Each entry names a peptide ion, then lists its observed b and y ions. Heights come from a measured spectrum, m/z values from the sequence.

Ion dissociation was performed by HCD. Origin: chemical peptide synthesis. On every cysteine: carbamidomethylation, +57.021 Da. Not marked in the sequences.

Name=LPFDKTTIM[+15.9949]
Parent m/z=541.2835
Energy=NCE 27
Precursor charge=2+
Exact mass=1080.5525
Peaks
166.053 21.0 (y1)
211.144 8.0 (b2)
279.137 4.0 (y2)
402.219 1.0 (b7++)
436.215 2.0 (y7++)
481.233 1.0 (y4)
484.742 100.0 (y8++)
609.328 3.0 (y5)
724.355 10.0 (y6)
803.430 9.0 (b7)
871.423 24.0 (y7)
916.514 8.0 (b8)
968.476 9.0 (y8)
$$$$

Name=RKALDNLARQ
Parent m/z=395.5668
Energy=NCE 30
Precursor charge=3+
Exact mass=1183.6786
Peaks
147.076 8.0 (y1)
235.166 3.0 (b4++)
244.153 3.0 (y4++)
292.679 19.0 (b5++)
303.178 13.0 (y2)
349.701 6.0 (b6++)
374.215 100.0 (y3)
406.243 3.0 (b7++)
441.761 2.0 (b8++)
469.325 10.0 (b4)
487.299 41.0 (y4)
519.812 4.0 (b9++)
584.352 27.0 (b5)
601.342 17.0 (y5)
698.394 12.0 (b6)
716.369 2.0 (y6)
$$$$

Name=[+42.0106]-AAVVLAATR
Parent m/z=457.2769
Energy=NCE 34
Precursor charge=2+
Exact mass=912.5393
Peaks
175.119 12.0 (y1)
185.092 37.0 (b2)
276.167 6.0 (y2)
284.160 64.0 (b3)
347.204 16.0 (y3)
383.229 19.0 (b4)
418.241 48.0 (y4)
496.313 3.0 (b5)
531.325 84.0 (y5)
630.393 100.0 (y6)
729.462 10.0 (y7)
800.499 3.0 (y8)
$$$$

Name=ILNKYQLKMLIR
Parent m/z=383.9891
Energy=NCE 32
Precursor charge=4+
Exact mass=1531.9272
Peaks
175.119 49.0 (y1)
227.175 7.0 (b2)
288.203 27.0 (y2)
330.715 5.0 (y5++)
401.287 50.0 (y3)
436.260 3.0 (y10+++)
532.328 100.0 (y4)
532.818 28.0 (y8++)
596.865 25.0 (y9++)
653.887 18.0 (y10++)
660.423 48.0 (y5)
760.435 3.0 (b6)
773.507 47.0 (y6)
901.565 46.0 (y7)
1064.629 30.0 (y8)
$$$$